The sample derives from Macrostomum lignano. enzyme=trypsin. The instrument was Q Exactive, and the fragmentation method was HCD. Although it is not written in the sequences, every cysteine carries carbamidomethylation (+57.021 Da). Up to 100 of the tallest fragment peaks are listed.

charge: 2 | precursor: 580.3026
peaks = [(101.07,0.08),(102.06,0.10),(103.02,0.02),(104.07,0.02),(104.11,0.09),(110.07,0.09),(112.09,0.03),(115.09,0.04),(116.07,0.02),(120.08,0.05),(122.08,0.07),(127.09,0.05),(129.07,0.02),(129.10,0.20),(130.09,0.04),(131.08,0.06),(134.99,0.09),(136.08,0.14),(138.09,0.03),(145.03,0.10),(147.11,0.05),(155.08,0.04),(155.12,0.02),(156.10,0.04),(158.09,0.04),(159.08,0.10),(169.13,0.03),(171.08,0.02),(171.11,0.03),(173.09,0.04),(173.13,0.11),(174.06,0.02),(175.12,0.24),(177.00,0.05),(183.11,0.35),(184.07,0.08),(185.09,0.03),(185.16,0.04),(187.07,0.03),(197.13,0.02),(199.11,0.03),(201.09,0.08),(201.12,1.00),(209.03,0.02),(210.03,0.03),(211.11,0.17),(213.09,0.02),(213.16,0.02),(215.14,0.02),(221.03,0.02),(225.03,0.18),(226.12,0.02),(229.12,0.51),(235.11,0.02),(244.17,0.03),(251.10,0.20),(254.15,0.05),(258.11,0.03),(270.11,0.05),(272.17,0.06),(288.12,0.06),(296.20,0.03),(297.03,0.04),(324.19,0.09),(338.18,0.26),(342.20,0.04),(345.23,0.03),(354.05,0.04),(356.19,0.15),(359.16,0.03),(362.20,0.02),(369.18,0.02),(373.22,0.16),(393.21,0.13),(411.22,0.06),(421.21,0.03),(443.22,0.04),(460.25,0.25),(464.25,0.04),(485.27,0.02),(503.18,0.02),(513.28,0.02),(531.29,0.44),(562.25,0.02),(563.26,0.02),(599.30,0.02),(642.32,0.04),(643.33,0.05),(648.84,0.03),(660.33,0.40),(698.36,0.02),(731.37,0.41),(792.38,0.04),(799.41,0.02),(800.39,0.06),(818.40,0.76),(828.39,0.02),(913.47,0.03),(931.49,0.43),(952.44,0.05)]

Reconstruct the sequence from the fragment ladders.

With m/z 580.3026 and charge 2+, the precursor has a neutral mass of 1158.591 Da.

y series, read from the C-terminus, beginning at water plus a proton (19.018):
y1 175.12: +156.10 = R
y3 373.22: +198.10 = a gap that may be P + T (this step gives no order)
y4 460.25: +87.03 = S
y5 531.29: +71.04 = A
y6 660.33: +129.04 = E
y7 731.37: +71.04 = A
y8 818.40: +87.03 = S
y9 931.49: +113.09 = L/I
Remaining mass between the last y ion and MH+: 228.11 = a gap that may be D + L/I, or E + V, or M + P (this step gives no order)

b series, N-terminal residue first, counted from a proton (1.007):
b2 229.12: +228.11 = a gap that may be D + L/I, or E + V, or M + P (this step gives no order)
b3 342.20: +113.08 = L/I

Combined: <228.11>LSAEAS<198.10>R. These steps give only the mass of each gap. L stands for leucine or isoleucine, which have the same mass.

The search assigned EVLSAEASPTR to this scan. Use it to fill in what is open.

- EV: calculated 228.111, observed 228.11
- PT: calculated 198.100, observed 198.10
The whole peptide comes to 1158.588 Da, against 1158.591 measured.

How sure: 0.99
Assignments: {"a1": 102.06, "immonium R-NH3": 112.09, "int(SA-CO)": 131.08, "y1-NH3": 158.09, "int(SA)": 159.08, "int(PT-CO)": 171.11, "int(AE-CO)": 173.09, "y1": 175.12, "int(SP)": 185.09, "int(VL-CO)": 185.16, "int(PT)": 199.11, "int(AE)": 201.09, "a2": 201.12, "b2-H2O": 211.11, "int(VL)": 213.16, "b2": 229.12, "int(SAE-H2O)": 270.11, "int(SAE)": 288.12, "b3-H2O": 324.19, "b3": 342.20, "y3-NH3": 356.19, "int(SAEA)": 359.16, "y3": 373.22, "b4-H2O": 411.22, "y4-NH3": 443.22, "y4": 460.25, "y5-H2O": 513.28, "y5": 531.29, "y6-H2O": 642.32, "y6": 660.33, "y7": 731.37, "y8-H2O": 800.39, "y8": 818.40, "y9-H2O": 913.47, "y9": 931.49}